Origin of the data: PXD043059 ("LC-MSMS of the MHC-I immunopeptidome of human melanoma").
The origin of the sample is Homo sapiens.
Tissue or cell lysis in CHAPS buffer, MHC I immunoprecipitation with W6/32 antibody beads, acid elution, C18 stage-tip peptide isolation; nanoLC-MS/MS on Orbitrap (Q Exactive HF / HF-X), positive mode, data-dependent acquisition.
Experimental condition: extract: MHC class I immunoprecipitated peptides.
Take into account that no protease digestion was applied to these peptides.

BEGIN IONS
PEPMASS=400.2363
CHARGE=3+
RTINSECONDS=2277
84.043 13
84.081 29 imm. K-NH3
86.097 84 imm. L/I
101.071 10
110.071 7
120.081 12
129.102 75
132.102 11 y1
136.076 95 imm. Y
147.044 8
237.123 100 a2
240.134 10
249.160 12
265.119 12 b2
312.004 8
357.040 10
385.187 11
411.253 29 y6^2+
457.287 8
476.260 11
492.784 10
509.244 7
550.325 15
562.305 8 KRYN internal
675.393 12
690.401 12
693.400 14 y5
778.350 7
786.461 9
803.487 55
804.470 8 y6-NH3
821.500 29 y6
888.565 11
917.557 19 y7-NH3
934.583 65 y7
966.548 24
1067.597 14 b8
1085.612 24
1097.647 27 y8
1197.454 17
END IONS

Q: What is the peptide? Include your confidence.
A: TYLKRYNKI
Conf.: 0.99
Competing matches: none in contention

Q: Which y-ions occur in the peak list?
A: y1, y5, y6, y7 and y8.

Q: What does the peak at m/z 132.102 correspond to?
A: mz=132.102; ion=y1; description=the last residue (I), charge 1+

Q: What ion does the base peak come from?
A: The peak at m/z 237.123 is assigned to a2, which represents the first 2 residues (TY), charge 1+, minus CO.

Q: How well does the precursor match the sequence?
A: Calculation gives m/z 400.2363, hence an error of +0.1 ppm.